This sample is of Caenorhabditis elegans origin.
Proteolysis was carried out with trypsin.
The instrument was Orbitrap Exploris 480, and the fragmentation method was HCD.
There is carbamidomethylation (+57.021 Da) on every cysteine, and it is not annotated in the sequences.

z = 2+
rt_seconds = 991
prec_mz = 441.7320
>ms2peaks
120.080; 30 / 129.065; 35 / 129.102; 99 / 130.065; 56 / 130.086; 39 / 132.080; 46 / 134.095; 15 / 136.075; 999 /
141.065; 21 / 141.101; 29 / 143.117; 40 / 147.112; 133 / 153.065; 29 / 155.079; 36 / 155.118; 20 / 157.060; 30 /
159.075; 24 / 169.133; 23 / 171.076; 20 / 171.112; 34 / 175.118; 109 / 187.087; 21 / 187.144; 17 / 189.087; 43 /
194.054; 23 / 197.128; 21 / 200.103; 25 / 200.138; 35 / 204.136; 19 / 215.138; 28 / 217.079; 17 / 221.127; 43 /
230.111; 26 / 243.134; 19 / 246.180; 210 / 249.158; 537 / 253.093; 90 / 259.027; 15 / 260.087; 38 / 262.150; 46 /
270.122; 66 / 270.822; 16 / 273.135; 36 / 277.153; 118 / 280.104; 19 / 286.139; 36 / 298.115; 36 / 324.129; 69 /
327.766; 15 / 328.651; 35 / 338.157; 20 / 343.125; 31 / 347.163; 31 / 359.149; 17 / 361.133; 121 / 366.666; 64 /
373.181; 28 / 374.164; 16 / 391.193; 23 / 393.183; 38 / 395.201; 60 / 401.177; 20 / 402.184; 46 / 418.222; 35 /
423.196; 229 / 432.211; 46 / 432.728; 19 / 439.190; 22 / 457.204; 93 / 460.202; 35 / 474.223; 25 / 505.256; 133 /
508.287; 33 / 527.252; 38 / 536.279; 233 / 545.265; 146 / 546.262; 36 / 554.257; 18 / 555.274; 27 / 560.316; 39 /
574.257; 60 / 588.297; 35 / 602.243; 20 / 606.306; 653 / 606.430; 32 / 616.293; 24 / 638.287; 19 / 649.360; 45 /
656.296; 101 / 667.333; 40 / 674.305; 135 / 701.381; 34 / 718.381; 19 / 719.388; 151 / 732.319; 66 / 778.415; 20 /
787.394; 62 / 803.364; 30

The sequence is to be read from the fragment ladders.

Neutral precursor mass: 881.449 Da, from m/z 441.7320 at charge 2+.

The y series goes from the C-terminus, and its starting value is water plus a proton (19.018):
y1 147.112: +128.094 = K
y2 246.180: +99.068 = V
y4 418.222: +172.042 = maybe D + G; order not shown
y5 505.256: +87.034 = S
y6 606.306: +101.050 = T
y7 719.388: +113.082 = L/I
What remains between the final y ion and the whole peptide (MH+)? 163.07 = Y

Together the steps give YLTS[172.042 Da]VK, with each open stretch written as its mass. Read L as L or I.

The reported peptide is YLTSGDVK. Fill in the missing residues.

The gap of 172.042 is GD, calculated 172.048.
Calculated mass 881.449 Da; observed 881.449 Da.

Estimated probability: 99%
Fragment matches:
129.102: y1-H2O
130.086: y1-NH3
136.075: Y immonium
147.112: y1
171.076: internal-TS-H2O
187.144: internal-LT-CO
189.087: internal-TS
197.128: internal-LT-H2O
215.138: internal-LT
246.180: y2
249.158: a2
260.087: internal-SGD
277.153: b2
361.133: internal-TSGD
418.222: y4
432.728: p-H2O(2+)
505.256: y5
588.297: y6-H2O
606.306: y6
701.381: y7-H2O
719.388: y7